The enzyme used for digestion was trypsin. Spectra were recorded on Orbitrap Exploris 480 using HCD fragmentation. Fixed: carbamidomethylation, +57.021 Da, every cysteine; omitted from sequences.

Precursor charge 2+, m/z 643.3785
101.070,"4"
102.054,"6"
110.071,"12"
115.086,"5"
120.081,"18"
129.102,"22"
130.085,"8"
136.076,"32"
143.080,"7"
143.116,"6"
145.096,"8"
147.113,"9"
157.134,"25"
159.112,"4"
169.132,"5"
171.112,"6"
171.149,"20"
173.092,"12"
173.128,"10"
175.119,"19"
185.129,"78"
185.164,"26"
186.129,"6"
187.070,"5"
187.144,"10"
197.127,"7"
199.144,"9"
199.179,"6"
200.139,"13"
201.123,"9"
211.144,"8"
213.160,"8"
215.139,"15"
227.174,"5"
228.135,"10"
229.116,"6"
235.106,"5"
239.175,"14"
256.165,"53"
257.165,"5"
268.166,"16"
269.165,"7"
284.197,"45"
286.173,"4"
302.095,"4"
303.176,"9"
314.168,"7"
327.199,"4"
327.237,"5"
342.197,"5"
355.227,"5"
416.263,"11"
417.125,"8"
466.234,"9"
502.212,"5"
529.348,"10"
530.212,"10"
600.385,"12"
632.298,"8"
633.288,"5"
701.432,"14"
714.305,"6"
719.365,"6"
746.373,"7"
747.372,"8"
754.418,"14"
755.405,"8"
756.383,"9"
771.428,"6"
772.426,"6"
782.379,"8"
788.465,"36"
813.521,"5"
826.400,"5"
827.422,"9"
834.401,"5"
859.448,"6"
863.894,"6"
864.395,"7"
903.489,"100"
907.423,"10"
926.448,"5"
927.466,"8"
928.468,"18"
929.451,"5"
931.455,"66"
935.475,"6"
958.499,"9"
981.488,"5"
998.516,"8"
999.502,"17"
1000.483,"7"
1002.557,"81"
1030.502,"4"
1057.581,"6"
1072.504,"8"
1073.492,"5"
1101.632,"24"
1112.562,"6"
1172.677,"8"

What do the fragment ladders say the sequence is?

The neutral mass calculated from the precursor m/z 643.3785 and charge 2+ is 1284.742 Da.

From the C-terminus, the y series, with water plus one proton (19.018) as its origin:
y1 175.119: +156.101 = R
y2 303.176: +128.057 = Q
y3 416.263: +113.087 = L/I
y4 529.348: +113.085 = L/I
y5 600.385: +71.037 = A
y6 701.432: +101.047 = T
y7 788.465: +87.033 = S
y8 903.489: +115.024 = D
y9 1002.557: +99.068 = V
y10 1101.632: +99.075 = V
y11 1172.677: +71.045 = A
From the last y ion to the intact peptide (MH+): 113.07 = L/I

In the b series, reading runs from the N-terminus and begins at a proton (1.007):
b2 185.129: +184.122 = a mass that would fit A + L/I
b3 284.197: +99.068 = V

The matched sequence, LAVVDSTALIQR, has a theoretical mass of 1284.740 Da. The masses do not tell L from I, so that choice is not read from the ladders.

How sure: 99%
Ions assigned: 101.070 is imm Q; 157.134 is a2; 175.119 is y1; 185.129 is b2; 284.197 is b3; 303.176 is y2; 416.263 is y3; 529.348 is y4; 600.385 is y5; 701.432 is y6; 771.428 is y7-NH3; 788.465 is y7; 903.489 is y8; 1002.557 is y9; 1101.632 is y10; 1172.677 is y11